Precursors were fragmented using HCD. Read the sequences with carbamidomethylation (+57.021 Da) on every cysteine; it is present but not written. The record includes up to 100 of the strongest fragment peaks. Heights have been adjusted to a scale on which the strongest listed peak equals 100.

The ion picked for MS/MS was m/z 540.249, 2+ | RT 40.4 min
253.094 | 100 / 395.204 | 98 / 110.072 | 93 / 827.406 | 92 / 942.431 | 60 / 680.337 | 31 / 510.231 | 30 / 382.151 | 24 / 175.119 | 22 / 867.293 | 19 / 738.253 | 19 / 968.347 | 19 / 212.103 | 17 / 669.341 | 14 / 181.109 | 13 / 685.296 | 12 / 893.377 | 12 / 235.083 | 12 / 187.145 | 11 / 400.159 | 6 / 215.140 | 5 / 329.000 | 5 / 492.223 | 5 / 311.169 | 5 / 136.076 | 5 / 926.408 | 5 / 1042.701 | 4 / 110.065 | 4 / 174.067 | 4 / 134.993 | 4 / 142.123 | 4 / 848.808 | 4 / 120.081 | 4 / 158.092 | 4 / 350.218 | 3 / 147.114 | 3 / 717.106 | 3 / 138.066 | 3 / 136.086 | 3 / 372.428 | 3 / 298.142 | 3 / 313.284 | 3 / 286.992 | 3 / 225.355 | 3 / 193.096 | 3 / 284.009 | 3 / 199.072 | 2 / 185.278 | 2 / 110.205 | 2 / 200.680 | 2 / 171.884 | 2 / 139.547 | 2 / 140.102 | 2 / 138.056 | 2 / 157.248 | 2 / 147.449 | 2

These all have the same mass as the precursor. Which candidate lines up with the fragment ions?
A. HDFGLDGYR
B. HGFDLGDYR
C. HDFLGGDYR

Option A, HDFGLDGYR. A count of matched b and y ions gives 9 for A, 3 for B and 7 for C.

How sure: 99%
Peak labels: 175.119 y1 | 395.204 y3 | 510.231 y4 | 680.337 y6 | 827.406 y7 | 942.431 y8 | 253.094 b2 | 400.159 b3 | 685.296 b6 | 158.092 y1-NH3 | 492.223 y4-H2O | 235.083 b2-H2O | 382.151 b3-H2O | 110.072 imm(H) | 120.081 imm(F) | 136.076 imm(Y)